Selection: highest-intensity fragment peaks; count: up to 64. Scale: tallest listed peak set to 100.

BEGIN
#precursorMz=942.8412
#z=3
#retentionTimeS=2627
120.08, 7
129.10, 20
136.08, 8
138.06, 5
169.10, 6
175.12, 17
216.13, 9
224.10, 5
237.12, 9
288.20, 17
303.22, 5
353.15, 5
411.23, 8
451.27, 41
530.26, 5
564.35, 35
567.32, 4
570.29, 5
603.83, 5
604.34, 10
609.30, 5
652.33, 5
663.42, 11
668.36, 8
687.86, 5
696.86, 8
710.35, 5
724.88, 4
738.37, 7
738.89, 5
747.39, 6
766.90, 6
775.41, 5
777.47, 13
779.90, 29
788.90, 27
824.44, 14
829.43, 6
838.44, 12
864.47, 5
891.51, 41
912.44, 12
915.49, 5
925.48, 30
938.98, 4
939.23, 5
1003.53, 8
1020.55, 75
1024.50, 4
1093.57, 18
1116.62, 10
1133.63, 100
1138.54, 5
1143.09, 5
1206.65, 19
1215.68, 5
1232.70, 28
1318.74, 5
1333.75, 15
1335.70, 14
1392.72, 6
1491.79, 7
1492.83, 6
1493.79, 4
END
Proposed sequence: SKIGAFGYTPALEGTTVLENNVLYLR (near certain, 98%)
PTMs: none
Chemical formula: C129H204N32O39
Calculated mass: 2825.4963 Da
Cleavages seen: 19 of 25
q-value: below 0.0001
Protein match: Membrane protein insertase YidC (yidC, F0RH16)
Residues: 78-103
Observed mass: 2825.502 Da
Marked peaks:
mz,ion
120.08,imm(F)
136.08,imm(Y)
169.10,int PA
175.12,y1
216.13,b2
288.20,y2
411.23,int PALE
451.27,y3
564.35,y4
567.32,y9 2+
603.83,b12 2+
604.34,b6
663.42,y5
668.36,b13 2+
687.86,b14-H2O 2+
696.86,b14 2+
738.37,b15-H2O 2+
738.89,b15-NH3 2+
747.39,b15 2+
777.47,y6
788.90,b16-H2O 2+
824.44,b8
838.44,b17-H2O 2+
891.51,y7
925.48,b9
1003.53,y8-NH3
1020.55,y8
1093.57,b11
1116.62,y9-NH3
1133.63,y9
1206.65,b12
1215.68,y10-NH3
1232.70,y10
1333.75,y11
1335.70,b13
1392.72,b14
1493.79,b15

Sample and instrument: Species listed for the study: Cellulophaga lytica and Pseudosulfitobacter pseudonitzschiae. Recorded for this sample: material: cells from agar colonies; medium: RMAR agar (1.2% agar). Digestion enzyme: trypsin. Fragment spectra were generated by HCD and measured on Orbitrap Exploris 480.